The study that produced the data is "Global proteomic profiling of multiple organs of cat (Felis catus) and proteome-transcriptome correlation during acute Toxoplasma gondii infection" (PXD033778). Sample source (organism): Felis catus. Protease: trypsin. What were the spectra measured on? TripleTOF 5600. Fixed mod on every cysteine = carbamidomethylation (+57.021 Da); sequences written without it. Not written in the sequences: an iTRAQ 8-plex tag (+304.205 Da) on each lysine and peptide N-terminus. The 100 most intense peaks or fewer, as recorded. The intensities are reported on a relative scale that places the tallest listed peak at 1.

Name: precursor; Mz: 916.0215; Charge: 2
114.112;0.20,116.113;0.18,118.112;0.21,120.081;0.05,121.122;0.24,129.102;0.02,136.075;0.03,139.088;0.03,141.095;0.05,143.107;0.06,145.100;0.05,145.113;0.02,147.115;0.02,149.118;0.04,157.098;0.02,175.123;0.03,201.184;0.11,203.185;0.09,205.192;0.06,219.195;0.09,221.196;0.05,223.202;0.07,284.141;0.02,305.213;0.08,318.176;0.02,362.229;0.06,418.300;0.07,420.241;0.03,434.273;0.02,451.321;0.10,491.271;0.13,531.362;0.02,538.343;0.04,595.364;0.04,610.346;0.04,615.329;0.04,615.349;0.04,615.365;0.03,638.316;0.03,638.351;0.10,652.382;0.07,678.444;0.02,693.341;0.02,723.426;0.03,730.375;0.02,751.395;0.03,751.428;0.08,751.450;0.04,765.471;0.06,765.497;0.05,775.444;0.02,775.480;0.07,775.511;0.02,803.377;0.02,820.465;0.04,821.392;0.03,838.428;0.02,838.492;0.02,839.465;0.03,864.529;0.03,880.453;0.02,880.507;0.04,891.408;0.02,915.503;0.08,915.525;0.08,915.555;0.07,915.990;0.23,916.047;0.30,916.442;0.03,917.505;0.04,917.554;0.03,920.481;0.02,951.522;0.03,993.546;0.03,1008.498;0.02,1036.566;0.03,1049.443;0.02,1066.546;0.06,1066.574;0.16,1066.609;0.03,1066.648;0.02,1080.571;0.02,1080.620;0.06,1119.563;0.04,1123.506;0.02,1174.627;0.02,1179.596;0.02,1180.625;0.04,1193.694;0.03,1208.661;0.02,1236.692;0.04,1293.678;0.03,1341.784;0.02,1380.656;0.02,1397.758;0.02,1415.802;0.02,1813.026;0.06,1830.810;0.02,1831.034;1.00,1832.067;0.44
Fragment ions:
451.321: y1 +K
538.343: y2 +S
595.364: y3 +G
652.382: y4 +G
765.471: y5 +L
880.507: y6 +D
1080.620: y8 +SL
1193.694: y9 +L
362.229: b1 +G
491.271: b2 +E
638.351: b3 +F
751.428: b4 +L
951.522: b6 +SL
1066.574: b7 +D
1236.692: b9 +LG
1293.678: b10 +G
820.465: b5-18
610.346: a3
723.426: a4
1831.034: prec
114.112: reporter
116.113: reporter
118.112: reporter
121.122: reporter
Possible identities:
  GEFLSLDLGGSK (confident, 99%)
Modified residues: only the fixed ones
Formula: C68[13C]14H135N19[15N]2O25
Theoretical neutral mass: 1830.0348 Da
Precursor error: -3.5 ppm
Bonds covered: 10 of 11
Protein: hexokinase (HK1, A0ABI7YB77)
Residues: 78-89
Precursor neutral mass: 1830.028 Da